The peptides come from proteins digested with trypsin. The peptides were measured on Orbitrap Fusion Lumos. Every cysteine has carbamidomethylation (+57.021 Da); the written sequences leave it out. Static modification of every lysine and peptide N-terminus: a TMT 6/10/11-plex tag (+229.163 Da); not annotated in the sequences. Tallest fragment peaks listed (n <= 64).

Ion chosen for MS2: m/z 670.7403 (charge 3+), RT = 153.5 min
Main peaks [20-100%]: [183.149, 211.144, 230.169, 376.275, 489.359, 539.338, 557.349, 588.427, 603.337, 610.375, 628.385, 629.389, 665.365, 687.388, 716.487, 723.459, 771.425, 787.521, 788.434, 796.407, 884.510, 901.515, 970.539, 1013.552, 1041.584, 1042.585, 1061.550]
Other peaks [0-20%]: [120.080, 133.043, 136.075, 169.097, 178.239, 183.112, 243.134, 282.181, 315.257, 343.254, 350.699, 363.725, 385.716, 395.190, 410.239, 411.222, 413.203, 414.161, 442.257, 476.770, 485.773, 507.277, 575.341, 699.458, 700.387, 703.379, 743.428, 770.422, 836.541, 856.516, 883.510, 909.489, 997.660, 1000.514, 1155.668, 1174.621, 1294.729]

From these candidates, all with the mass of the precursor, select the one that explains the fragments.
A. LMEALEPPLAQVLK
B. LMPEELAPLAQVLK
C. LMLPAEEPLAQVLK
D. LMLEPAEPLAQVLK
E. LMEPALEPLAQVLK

Answer: E
Count the b and y ions that match: 10 for A, 10 for B, 11 for C, 10 for D and 13 for E.

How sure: 99%
Identified fragments: 376.275 (y1) | 489.359 (y2) | 588.427 (y3) | 716.487 (y4) | 787.521 (y5) | 997.660 (y7) | 343.254 (b1) | 603.337 (b3) | 700.387 (b4) | 771.425 (b5) | 884.510 (b6) | 1013.552 (b7) | 1294.729 (b10) | 699.458 (y4-NH3) | 315.257 (a1) | 575.341 (a3) | 743.428 (a5) | 856.516 (a6) | 282.181 (PAL internal) | 410.239 (PLAQ internal) | 411.222 (EPAL internal) | 230.169 (cleaved tag)
Further peaks fit a co-eluting peptide: QSLETICLLLAYK/3 at m/z 670.73, with 539.338 (y2) | 610.375 (y3) | 687.388 (b4) | 723.459 (y4) | 788.434 (b5) | 836.541 (y5) | 901.515 (b6) | 1061.550 (b7)